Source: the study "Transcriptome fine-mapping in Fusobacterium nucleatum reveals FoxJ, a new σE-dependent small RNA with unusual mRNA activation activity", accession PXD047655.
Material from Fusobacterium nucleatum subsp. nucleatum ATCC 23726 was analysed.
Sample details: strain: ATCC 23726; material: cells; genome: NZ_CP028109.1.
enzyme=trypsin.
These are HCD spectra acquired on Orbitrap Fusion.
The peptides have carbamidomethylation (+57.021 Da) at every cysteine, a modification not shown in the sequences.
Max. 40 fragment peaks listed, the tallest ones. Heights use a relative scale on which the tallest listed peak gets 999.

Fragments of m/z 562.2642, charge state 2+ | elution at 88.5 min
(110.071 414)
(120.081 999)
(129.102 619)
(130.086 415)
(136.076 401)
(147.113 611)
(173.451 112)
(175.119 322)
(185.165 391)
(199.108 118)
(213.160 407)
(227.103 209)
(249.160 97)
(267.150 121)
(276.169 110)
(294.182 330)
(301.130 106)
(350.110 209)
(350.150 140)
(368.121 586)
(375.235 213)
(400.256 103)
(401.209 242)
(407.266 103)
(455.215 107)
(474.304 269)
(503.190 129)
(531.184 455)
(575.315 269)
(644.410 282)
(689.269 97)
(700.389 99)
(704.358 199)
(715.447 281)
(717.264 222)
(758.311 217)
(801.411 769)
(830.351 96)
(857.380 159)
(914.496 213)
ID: DDHYWLFK, 99%
Modifications: none; Elemental formula: C55H70N12O14; Precursor mass error: +0.4 ppm; Intensity explained: 54%; Protein: Thiamine biosynthesis protein (HMPREF0397_0208, D5RAH3); Species: Fusobacterium nucleatum; Neutral mass: 1122.514 Da
Peak identities: {"110.07": "immonium H", "120.08": "immonium F", "129.10": "y1-H2O+", "130.09": "y1-NH3+", "136.08": "immonium Y", "147.11": "y1+", "276.17": "y2-H2O+", "294.18": "y2+", "301.13": "internal-HY", "350.11": "b3-H2O+", "350.15": "internal-YW", "368.12": "b3+", "407.27": "y3+", "503.19": "a4+", "531.18": "b4+", "689.27": "a5+", "717.26": "b5+", "830.35": "b6+"}